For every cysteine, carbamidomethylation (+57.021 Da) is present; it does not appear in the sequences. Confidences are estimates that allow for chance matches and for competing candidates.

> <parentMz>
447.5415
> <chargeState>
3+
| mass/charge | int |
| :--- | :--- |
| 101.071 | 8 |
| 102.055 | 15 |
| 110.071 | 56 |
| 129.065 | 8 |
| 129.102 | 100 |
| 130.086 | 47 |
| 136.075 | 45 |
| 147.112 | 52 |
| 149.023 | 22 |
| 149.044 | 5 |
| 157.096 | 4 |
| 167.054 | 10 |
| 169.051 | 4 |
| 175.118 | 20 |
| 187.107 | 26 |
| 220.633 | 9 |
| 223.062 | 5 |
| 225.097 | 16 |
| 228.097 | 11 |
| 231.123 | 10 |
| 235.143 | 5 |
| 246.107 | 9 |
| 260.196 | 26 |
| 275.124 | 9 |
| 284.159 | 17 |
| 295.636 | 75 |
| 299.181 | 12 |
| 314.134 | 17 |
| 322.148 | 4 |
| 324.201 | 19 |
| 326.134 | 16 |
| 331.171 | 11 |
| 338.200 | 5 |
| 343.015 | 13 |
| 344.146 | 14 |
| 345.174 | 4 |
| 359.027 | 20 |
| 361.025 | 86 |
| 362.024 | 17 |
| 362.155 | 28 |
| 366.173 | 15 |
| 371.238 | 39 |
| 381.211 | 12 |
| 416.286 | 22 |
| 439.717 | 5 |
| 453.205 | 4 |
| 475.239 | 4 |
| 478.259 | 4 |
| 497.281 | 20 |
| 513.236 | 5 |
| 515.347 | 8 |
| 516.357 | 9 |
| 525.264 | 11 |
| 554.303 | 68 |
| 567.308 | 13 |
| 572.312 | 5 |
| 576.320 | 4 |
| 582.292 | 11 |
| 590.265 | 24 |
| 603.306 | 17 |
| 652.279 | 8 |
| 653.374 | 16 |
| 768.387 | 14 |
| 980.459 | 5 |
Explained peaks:
* 175.118 = y1+
* 371.238 = y3+
* 652.279 = y6+
* 225.097 = b2+
* 362.155 = b3+
* 475.239 = b4+
* 590.265 = b5+
* 295.636 = b5++
* 345.174 = b6++
* 220.633 = y4-H3PO4++
* 497.281 = y5-H3PO4+
* 554.303 = y6-H3PO4+
* 653.374 = y7-H3PO4+
* 344.146 = b3-H2O+
* 366.173 = int HLD
* 453.205 = int SHLD
* 110.071 = H immonium
Peptide call: HSHLDVGGS[+79.9663]PVR
How sure: 99%
Next best: n/a
Mods: phosphorylation on S9 | Monoisotopic mass: 1339.6034 Da | Precursor error: -0.6 ppm | Share of listed intensity explained: 34%

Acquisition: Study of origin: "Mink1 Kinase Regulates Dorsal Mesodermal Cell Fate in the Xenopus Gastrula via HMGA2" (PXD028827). The sample under study is from Xenopus tropicalis. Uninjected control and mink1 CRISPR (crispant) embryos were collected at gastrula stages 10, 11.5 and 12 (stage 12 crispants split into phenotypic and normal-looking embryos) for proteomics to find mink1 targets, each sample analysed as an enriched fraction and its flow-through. The sample: material: whole embryo lysate, soluble fraction; genotype: mink1 crispant; treatment: Cas9 with mink1 sgRNA injection; time: stage 10. Source instrument: LTQ Orbitrap Elite.